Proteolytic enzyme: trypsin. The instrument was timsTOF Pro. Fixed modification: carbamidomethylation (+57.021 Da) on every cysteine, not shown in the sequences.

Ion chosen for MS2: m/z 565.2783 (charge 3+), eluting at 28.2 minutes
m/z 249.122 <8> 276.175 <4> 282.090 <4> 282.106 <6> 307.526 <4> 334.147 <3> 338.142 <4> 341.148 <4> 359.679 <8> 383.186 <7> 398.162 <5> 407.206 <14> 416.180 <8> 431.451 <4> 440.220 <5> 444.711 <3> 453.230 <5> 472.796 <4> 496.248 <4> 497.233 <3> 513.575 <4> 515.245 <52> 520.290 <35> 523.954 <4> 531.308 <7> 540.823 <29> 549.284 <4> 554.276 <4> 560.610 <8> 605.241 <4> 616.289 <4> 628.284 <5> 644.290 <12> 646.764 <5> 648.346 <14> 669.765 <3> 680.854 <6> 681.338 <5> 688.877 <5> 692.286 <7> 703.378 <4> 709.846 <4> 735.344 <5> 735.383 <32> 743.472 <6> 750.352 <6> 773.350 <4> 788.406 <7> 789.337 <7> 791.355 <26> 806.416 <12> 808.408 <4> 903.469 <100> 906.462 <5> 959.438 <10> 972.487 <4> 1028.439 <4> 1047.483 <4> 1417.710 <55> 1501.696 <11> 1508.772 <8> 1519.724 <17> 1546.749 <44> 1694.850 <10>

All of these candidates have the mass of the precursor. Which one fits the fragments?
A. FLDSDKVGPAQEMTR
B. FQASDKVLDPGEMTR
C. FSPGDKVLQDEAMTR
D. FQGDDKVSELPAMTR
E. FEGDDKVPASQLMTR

E, peptide FEGDDKVPASQLMTR.

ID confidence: 0.99
Marked peaks: 249.122 a2 | 359.679 y6-NH3 2+ | 407.206 y3 | 444.711 b8 2+ | 520.290 y4 | 648.346 y5 | 680.854 y12 2+ | 692.286 b6 | 735.383 y6 | 773.350 b7-H2O | 788.406 y7-H2O | 791.355 b7 | 806.416 y7 | 903.469 y8 | 959.438 b9 | 1417.710 y13 | 1501.696 b14-H2O | 1519.724 b14 | 1546.749 y14